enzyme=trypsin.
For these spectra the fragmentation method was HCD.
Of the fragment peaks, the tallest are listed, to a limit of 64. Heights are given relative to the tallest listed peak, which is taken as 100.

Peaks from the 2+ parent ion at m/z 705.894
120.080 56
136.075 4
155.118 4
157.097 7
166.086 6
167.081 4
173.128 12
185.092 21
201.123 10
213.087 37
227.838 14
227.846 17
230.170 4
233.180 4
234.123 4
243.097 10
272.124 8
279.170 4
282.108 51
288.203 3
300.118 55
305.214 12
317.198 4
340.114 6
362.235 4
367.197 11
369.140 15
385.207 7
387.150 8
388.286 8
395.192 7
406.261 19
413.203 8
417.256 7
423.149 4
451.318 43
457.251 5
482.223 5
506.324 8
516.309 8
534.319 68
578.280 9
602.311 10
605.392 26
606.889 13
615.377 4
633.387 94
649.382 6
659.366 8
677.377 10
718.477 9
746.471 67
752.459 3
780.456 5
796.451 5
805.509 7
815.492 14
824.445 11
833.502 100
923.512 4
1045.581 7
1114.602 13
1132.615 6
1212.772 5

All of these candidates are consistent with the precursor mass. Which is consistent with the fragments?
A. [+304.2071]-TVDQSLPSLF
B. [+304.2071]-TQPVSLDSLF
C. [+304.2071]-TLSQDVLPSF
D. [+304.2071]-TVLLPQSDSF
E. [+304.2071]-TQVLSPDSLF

Final answer: E, [+304.2071]-TQVLSPDSLF.

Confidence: confident
Peak identities: 120.080 (Imm-F); 157.097 (internal SP-CO); 166.086 (y1); 167.081 (internal SP-H2O); 173.128 (internal LS-CO); 185.092 (internal SP); 201.123 (internal LS); 213.087 (internal PD); 279.170 (y2); 282.108 (internal SPD-H2O); 300.118 (internal SPD); 305.214 (cleaved tag); 387.150 (internal SPDS); 406.261 (b1); 413.203 (internal LSPD); 506.324 (a2); 516.309 (b2-H2O); 534.319 (b2); 578.280 (y5); 605.392 (a3); 615.377 (b3-H2O); 633.387 (b3); 718.477 (a4); 746.471 (b4); 805.509 (a5); 815.492 (b5-H2O); 833.502 (b5); 1045.581 (b7); 1114.602 (b8-H2O); 1132.615 (b8)